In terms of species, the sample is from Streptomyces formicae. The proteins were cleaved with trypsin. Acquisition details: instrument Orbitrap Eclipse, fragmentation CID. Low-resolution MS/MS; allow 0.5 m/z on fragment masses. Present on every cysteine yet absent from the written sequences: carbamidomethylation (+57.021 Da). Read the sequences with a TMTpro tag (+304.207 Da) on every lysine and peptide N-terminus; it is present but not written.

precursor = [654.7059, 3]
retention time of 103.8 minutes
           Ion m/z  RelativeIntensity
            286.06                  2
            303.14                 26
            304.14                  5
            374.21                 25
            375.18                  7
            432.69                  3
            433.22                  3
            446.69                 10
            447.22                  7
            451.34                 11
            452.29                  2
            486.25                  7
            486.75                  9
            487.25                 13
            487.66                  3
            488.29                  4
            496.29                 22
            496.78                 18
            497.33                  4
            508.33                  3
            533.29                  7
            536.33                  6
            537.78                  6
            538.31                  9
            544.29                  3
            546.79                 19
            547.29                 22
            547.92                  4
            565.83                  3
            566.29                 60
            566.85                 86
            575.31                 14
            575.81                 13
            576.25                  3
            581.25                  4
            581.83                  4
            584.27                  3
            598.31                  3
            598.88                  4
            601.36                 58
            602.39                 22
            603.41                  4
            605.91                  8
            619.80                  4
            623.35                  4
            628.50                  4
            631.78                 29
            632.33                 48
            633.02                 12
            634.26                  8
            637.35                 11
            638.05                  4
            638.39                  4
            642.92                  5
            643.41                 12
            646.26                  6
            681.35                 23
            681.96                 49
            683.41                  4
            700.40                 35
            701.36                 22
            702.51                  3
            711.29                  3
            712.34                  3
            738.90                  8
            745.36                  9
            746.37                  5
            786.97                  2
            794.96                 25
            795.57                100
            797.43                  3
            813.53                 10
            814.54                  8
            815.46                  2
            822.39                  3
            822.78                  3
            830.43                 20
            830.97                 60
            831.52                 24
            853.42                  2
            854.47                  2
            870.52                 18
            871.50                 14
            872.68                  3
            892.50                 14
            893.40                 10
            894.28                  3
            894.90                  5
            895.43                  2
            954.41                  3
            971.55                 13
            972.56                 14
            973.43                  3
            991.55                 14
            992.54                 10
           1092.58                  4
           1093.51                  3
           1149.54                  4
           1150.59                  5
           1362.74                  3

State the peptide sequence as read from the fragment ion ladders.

The precursor has m/z 654.7059 and charge 3+, which gives a neutral mass of 1961.096 Da.

y series | from C-terminus | start H2O + H+ (19.018):
y2 303.14: +284.12 = maybe F + H, or H + M(+15.99), or Q + R; order not shown
y3 374.21: +71.07 = A
y4 487.25: +113.04 = L/I
y5 601.36: +114.11 = N
y6 700.40: +99.04 = V
y7 813.53: +113.13 = L/I
y8 870.52: +56.99 = G
y9 971.55: +101.03 = T
Spacing between the final y ion and MH+: 990.55 = residues left unassigned

b-ion ladder, read starting at the N-terminus, from a single proton (1.007):
b2 533.29: +532.28 = maybe D + L/I, or E + V, or M + P, or N + N, after taking off the terminal +304.21; order not shown
b4 745.36: +212.07 = maybe D + P, or L/I + V; order not shown
b5 892.50: +147.14 = F
b6 991.55: +99.05 = V
b7 1092.58: +101.03 = T
b8 1149.54: +56.96 = G

From these steps alone: [532.28 Da][212.07 Da]FVTGLVNLA[284.12 Da]. L = Leu or Ile.

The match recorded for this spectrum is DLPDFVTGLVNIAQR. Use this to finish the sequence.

Gap 532.28 -> [TMTpro]-DL (532.318)
Gap 212.07 -> PD (212.080)
Gap 284.12 -> QR (284.160)
The whole peptide comes to 1961.091 Da, against 1961.096 measured.

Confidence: 99%
Ion assignments: {"y2": 303.14, "y3": 374.21, "y3 iso1": 375.18, "b5^2+": 446.69, "y9^2+": 486.75, "y4": 487.25, "b6^2+": 496.29, "b2": 533.29, "b7^2+": 547.29, "b8-H2O^2+": 566.29, "b8^2+": 575.31, "y5-NH3": 584.27, "y5": 601.36, "b9^2+": 632.33, "b10^2+": 681.35, "y6-NH3": 683.41, "y6": 700.40, "b11^2+": 738.90, "b4": 745.36, "b4 iso1": 746.37, "b12^2+": 794.96, "y7": 813.53, "b13^2+": 830.97, "y8": 870.52, "b5": 892.50, "y9": 971.55, "b6": 991.55, "b6 iso1": 992.54, "b7": 1092.58, "b7 iso1": 1093.51, "b8": 1149.54}